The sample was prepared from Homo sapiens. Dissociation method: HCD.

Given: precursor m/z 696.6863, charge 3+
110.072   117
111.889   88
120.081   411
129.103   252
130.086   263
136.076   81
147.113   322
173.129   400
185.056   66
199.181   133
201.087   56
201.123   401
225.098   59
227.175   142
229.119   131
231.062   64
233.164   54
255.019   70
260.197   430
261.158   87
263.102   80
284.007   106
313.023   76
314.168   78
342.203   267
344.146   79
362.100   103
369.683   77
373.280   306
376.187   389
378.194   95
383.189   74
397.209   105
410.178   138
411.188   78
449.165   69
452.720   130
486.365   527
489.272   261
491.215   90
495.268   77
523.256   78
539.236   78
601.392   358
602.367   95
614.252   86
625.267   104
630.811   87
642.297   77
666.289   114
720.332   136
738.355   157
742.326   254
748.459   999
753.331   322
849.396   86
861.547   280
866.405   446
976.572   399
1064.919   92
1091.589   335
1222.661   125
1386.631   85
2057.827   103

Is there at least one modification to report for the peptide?
No modification to report.

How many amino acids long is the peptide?
Peptide length = 18 residues.

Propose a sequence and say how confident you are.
{"ISNAHSQQMDDLFDILIK": 0.99}

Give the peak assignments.
147.113 is y(1); 260.197 is y(2); 373.280 is y(3); 486.365 is y(4); 601.392 is y(5); 748.459 is y(6); 861.547 is y(7); 976.572 is y(8); 1091.589 is y(9); 201.123 is b(2); 523.256 is b(5); 738.355 is b(7); 369.683 is b(7) 2+; 866.405 is b(8); 614.252 is b(11) 2+; 129.103 is y(1)-H2O; 130.086 is y(1)-NH3; 720.332 is b(7)-H2O; 849.396 is b(8)-NH3; 173.129 is a(2); 495.268 is a(5); 199.181 is int. IL-CO; 225.098 is int. HS; 227.175 is int. IL; 229.119 is int. DL; 231.062 is int. DD; 233.164 is int. LF-CO; 261.158 is int. LF; 263.102 is int. FD; 342.203 is int. DIL; 344.146 is int. DDL; 362.100 is int. MDD; 376.187 is int. DLF; 410.178 is int. SNAH; 489.272 is int. LFDI; 491.215 is int. DDLF; 110.072 is immonium H; 120.081 is immonium F

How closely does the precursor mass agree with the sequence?
m/z (calc) = 696.6859; error = +0.6 ppm.